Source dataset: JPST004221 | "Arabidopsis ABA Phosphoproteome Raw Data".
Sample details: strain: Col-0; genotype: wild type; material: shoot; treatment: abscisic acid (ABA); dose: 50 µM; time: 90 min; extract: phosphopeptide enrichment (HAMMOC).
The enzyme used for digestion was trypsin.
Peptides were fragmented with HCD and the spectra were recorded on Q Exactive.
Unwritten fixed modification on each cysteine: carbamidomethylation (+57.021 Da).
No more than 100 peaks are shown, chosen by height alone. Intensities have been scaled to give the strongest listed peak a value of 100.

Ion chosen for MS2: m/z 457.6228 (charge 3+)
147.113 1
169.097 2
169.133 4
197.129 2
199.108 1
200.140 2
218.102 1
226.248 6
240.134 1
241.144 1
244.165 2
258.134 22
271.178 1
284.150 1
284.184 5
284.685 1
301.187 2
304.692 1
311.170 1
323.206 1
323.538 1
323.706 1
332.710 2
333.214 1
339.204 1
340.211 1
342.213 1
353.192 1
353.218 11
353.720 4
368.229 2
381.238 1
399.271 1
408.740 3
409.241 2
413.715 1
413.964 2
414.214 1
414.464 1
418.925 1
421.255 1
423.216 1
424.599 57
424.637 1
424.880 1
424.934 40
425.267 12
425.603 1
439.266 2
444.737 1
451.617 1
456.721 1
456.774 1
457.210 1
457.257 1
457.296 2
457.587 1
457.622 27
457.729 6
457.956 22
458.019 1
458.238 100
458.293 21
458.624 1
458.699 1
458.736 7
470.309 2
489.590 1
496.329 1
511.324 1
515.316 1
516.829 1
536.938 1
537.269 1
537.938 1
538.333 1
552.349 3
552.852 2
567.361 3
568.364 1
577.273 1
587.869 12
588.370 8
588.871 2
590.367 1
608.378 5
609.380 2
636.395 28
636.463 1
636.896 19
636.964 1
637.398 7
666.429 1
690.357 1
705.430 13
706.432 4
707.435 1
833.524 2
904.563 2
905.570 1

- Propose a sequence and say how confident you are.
  VPAAKAKPPPIGPK
Estimated probability: 99%

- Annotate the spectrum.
  147.113 y1, 244.165 y2, 301.187 y3, 511.324 y5, 608.378 y6, 304.692 y6^2, 705.430 y7, 353.218 y7^2, 833.524 y8, 904.563 y9, 516.829 y10^2, 552.349 y11^2, 587.869 y12^2, 636.395 y13^2, 424.599 y13^3, 197.129 b2, 339.204 b4, 538.333 b6, 666.429 b7, 169.133 a2, 451.617 precursor-18^3, 457.622 precursor^3, 169.097 internal PA, 200.140 internal AK, 240.134 internal PAA, 271.178 internal AAK, 323.206 internal KPP, 342.213 internal AAKA, 368.229 internal PAAK, 399.271 internal AKAK, 439.266 internal PAAKA, 567.361 internal PAAKAK, 353.720 y7^2 13C, 424.934 y13^3 13C, 425.267 y13^3 13C2, 425.603 y13^3 13C3, 457.956 precursor^3 13C, 458.293 precursor^3 13C2, 458.624 precursor^3 13C3, 552.852 y11^2 13C, 568.364 internal PAAKAK 13C, 588.370 y12^2 13C, 588.871 y12^2 13C2, 609.380 y6 13C, 636.896 y13^2 13C, 637.398 y13^2 13C2, 706.432 y7 13C, 707.435 y7 13C2, 905.570 y9 13C